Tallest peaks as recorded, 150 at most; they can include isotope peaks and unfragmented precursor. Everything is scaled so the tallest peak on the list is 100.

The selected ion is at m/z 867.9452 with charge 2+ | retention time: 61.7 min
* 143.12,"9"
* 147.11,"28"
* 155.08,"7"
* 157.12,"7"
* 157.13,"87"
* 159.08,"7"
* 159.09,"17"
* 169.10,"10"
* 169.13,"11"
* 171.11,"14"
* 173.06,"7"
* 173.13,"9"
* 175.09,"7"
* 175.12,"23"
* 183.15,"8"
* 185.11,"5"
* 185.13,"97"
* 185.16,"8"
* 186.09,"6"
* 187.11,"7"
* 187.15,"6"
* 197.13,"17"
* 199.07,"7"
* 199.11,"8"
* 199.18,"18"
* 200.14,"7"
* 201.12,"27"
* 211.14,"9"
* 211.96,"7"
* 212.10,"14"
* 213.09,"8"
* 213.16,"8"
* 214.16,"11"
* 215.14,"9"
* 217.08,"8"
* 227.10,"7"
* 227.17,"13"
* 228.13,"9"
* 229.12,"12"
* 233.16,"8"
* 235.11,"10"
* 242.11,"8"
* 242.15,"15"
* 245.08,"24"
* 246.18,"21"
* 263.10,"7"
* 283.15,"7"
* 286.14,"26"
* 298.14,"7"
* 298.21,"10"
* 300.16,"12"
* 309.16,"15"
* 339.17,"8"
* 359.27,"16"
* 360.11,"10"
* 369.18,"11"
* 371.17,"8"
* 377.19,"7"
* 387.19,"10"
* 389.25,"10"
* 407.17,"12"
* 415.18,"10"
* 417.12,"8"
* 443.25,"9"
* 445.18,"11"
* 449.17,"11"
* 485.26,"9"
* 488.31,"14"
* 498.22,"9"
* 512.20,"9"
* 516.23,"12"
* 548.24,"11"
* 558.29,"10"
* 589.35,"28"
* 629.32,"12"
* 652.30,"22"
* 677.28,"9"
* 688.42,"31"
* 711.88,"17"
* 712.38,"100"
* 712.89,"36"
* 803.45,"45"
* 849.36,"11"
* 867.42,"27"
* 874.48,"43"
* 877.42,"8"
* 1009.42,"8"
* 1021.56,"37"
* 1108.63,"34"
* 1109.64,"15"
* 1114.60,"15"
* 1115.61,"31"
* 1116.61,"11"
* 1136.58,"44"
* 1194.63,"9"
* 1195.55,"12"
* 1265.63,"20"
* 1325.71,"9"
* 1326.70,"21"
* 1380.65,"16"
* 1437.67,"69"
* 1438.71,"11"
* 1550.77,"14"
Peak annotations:
147.11  y1 +K
246.18  y2 +V
359.27  y3 +I
488.31  y4 +E
589.35  y5 +T
688.42  y6 +V
803.45  y7 +N[Deamidated]
874.48  y8 +A
1021.56  y9 +F
1136.58  y10 +D
1265.63  y11 +Q[Deamidated]
1380.65  y12 +D
1437.67  y13 +G
1550.77  y14 +L
185.13  b2 +AL
298.21  b3 +L
157.13  a2
286.14  internal-LGD
360.11  internal-DQ[Deamidated]D
415.18  internal-LGDQ[Deamidated]
417.12  internal-GDQ[Deamidated]D
443.25  internal-VTEI
449.17  internal-DFAN[Deamidated]
Leading candidate: ALLGDQ[Deamidated]DFAN[Deamidated]VTEIVK
Probability correct: 99%
PTMs: deamidation on Q6 and deamidation on N10
Molecular formula: C77H123N17O28
Theoretical neutral mass: 1733.8723 Da
Error: +2.0 ppm
Share of listed intensity explained: 40%
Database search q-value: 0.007
Measured neutral mass: 1733.876 Da
Order not fixed by the main ion series: A1-L2

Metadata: Digest: trypsin. These spectra were measured on Orbitrap Fusion Lumos.